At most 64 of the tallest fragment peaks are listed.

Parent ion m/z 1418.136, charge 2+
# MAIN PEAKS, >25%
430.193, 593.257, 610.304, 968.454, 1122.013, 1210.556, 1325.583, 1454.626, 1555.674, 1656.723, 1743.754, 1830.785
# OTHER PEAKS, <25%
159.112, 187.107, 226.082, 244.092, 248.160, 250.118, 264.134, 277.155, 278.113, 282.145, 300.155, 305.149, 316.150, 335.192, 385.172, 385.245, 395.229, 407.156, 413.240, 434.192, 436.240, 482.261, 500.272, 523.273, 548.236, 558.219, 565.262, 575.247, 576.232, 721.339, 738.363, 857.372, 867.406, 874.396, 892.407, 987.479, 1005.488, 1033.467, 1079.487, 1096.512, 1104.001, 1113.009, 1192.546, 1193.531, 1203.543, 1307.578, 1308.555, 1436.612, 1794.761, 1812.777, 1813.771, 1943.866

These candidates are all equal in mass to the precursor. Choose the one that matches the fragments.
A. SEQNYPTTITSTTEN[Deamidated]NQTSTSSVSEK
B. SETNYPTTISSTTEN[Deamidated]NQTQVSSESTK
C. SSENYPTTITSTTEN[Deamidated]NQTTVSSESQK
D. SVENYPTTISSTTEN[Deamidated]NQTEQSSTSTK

Answer: D
Count of matched b and y ions: 0 for A, 2 for B, 1 for C and 25 for D.

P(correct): 0.95
Matched peaks: 248.160 y2, 335.192 y3, 436.240 y4, 523.273 y5, 610.304 y6, 738.363 y7, 867.406 y8, 968.454 y9, 1096.512 y10, 1210.556 y11, 1325.583 y12, 1454.626 y13, 1555.674 y14, 1656.723 y15, 1743.754 y16, 1830.785 y17, 1943.866 y18, 1122.013 y21^2+, 1203.543 y22^2+, 187.107 b2, 316.150 b3, 430.193 b4, 593.257 b5, 892.407 b8, 1005.488 b9, 721.339 y7-17, 1079.487 y10-17, 1192.546 y11-18, 1193.531 y11-17, 1307.578 y12-18, 1308.555 y12-17, 1436.612 y13-18, 1812.777 y17-18, 1813.771 y17-17, 1113.009 y21-18^2+, 575.247 b5-18, 576.232 b5-17, 874.396 b8-18, 987.479 b9-18, 159.112 a2, 565.262 a5, 226.082 EN-18 internal, 244.092 EN internal, 250.118 NY-28 internal, 278.113 NY internal, 282.145 PTT-18 internal, 300.155 PTT internal, 407.156 ENY internal, 413.240 PTTI internal, 500.272 PTTIS internal